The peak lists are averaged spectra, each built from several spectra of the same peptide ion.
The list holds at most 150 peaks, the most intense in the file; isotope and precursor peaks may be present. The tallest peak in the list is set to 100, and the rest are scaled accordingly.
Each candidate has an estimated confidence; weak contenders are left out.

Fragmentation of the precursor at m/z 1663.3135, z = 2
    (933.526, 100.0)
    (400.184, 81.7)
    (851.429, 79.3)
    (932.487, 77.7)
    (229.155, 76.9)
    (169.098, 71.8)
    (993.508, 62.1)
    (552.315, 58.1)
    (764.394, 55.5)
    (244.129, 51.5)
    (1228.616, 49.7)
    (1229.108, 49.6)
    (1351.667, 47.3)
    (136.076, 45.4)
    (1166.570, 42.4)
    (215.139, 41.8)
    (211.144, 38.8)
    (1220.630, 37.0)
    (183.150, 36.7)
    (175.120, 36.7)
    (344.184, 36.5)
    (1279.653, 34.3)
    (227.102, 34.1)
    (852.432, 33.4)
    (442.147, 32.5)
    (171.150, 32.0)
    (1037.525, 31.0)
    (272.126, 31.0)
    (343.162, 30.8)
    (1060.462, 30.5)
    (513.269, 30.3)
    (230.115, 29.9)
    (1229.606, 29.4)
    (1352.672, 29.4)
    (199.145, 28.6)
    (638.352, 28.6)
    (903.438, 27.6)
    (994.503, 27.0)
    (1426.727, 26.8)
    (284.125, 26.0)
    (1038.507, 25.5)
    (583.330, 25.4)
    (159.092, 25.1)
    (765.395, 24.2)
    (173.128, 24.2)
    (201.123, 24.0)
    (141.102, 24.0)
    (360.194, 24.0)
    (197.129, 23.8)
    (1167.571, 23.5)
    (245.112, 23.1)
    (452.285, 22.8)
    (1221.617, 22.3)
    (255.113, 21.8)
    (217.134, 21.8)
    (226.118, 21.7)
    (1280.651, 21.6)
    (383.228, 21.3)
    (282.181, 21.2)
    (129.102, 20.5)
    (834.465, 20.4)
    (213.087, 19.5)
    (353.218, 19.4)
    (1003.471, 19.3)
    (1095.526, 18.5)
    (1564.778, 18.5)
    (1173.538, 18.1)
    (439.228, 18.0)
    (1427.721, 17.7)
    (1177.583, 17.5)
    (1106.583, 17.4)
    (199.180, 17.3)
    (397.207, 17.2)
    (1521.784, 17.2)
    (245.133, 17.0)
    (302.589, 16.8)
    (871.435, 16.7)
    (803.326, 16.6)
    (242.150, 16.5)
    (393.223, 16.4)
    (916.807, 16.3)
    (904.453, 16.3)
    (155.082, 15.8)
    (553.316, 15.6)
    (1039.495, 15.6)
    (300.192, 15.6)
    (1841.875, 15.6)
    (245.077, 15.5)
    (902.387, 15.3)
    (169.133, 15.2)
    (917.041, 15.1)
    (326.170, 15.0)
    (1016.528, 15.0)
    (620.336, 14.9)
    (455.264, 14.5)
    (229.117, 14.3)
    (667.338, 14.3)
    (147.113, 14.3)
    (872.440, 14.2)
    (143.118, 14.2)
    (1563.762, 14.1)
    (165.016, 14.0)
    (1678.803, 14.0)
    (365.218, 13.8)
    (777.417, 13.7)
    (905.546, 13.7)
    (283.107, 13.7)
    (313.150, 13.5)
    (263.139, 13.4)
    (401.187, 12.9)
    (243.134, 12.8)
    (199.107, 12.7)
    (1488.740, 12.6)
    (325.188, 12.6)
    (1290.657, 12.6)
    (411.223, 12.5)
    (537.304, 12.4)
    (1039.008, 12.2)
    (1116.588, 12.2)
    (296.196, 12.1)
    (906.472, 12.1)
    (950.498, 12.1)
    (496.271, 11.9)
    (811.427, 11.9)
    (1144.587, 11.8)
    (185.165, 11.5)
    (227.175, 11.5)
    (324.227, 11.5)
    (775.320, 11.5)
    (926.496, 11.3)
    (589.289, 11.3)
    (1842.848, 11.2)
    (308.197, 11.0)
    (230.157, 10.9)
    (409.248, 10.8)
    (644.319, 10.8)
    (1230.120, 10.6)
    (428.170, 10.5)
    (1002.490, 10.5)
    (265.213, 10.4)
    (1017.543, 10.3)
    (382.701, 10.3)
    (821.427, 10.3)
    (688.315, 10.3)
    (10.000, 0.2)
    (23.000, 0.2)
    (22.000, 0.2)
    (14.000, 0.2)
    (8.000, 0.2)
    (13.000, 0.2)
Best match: PTNGAC[Carbamidomethyl]GIVPAVLAYYDHFIESVSPDIYTR
ID confidence: 0.99
Calculated mass: 3324.6125 Da; Matched intensity: 29%; Organism: Escherichia coli; Residues whose order the peaks leave open: P1-T2, G4-V9, P10-A11, V12-Y15, Y28-T29
Assignments:
136.076,imm(Y)
175.120,y1
199.107,b2
313.150,b3
326.170,int(PDI)
439.228,y3
452.285,int(PAVLA)
552.315,y4
553.316,y4 13C
667.338,y5
764.394,y6
765.395,y6 13C
851.429,y7
852.432,y7 13C
932.487,y8-H2O
950.498,y8
1037.525,y9
1038.507,b11
1039.495,b11 13C
1166.570,y10
1167.571,y10 13C
1228.616,y21^2
1229.108,y21^2 13C
1229.606,y21^2 13C2
1230.120,y21^2 13C3
1279.653,y11
1280.651,y11 13C
1426.727,y12
1427.721,y12 13C
1563.762,y13
1564.778,y13 13C
1678.803,y14
1841.875,y15

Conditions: The specimen is from Escherichia coli. How were the ions fragmented? By HCD.